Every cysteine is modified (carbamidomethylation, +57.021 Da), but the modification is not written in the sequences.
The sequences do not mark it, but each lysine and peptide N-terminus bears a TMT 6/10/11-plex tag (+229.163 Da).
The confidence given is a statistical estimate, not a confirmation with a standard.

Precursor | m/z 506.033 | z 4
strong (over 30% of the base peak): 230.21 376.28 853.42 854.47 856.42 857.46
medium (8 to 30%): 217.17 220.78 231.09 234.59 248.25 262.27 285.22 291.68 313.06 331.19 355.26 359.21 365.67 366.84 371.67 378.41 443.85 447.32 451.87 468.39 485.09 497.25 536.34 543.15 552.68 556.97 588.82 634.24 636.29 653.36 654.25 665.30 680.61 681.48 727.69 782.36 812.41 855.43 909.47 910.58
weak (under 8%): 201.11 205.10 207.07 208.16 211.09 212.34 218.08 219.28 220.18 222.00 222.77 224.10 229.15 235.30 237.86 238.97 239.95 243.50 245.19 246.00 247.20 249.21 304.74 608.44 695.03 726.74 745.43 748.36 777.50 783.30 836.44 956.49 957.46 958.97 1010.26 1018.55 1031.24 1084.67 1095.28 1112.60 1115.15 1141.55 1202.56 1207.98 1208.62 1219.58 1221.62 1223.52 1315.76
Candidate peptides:
1. THTGEKPFECK (confidence 99%)
Mods: only the fixed ones
Molecular formula: C81[13C]12H148N19[15N]3O25S
Share of listed intensity explained: 26%
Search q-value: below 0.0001
Neutral mass: 2020.103 Da
Fragment annotation: y1 at 376.28, y2 at 536.34, b6++ at 556.97, y3 at 665.30, y8+++ at 485.09, b6+++ at 371.67, b1 at 331.19, b2 at 468.39, y1-NH3 at 359.21, b2++ at 234.59, y6++ at 634.24, b5++ at 378.41, y5 at 909.47, b3++ at 285.22, y4 at 812.41, y5 M+1 at 910.58, b4-H2O at 608.44, y9++ at 777.50, b6 at 1112.60

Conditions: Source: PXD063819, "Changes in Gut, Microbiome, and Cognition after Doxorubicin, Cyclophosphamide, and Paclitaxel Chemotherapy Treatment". Sample organism: Mus musculus. Mice were treated with chemotherapy (doxorubicin, cyclophosphamide and paclitaxel) to relate intestinal inflammation, gut microbiome changes and cognitive changes. Proteins were quantified in one TMT multiplex combining treated and control samples, split into basic-pH super-fractions. Protein digestion was performed with trypsin. Instrument for these spectra: Orbitrap Eclipse. Fragment masses are of low resolution, good to about 0.5 m/z.